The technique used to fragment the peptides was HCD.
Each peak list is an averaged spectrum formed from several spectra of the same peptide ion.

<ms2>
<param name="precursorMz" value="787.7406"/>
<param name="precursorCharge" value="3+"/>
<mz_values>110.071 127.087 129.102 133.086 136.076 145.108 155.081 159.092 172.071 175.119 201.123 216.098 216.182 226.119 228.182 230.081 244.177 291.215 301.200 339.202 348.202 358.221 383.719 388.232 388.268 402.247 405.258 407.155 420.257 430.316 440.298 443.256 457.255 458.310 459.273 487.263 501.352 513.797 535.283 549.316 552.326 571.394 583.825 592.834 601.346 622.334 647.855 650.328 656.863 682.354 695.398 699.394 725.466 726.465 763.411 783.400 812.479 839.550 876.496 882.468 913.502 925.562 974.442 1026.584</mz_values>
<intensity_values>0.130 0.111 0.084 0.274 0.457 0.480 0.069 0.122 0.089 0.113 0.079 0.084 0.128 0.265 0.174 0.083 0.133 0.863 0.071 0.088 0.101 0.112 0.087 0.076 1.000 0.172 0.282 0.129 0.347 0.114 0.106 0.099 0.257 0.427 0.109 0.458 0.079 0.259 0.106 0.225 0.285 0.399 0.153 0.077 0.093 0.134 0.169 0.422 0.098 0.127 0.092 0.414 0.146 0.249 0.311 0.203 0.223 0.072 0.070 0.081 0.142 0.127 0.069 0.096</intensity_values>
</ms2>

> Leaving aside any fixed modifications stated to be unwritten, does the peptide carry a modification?
Modified: yes (an iTRAQ 4-plex tag on the N-terminus, oxidation on M9, carbamidomethylation on C12 and an iTRAQ 4-plex tag on K18).

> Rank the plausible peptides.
{"[iTRAQ4plex]-ISLLPGIYM[Oxidation]NGC[Carbamidomethyl]VTFDEK[iTRAQ4plex]": "very strong"}

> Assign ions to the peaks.
291.215	y1
145.108	cleaved tag
136.076	immonium Y
458.310	b3
571.394	b4
420.257	y2
783.400	y5
402.247	y2-H2O
725.466	b6
682.354	y4
430.316	a3
535.283	y3
440.298	b3-H2O
882.468	y6

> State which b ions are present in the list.
b3, b4 and b6.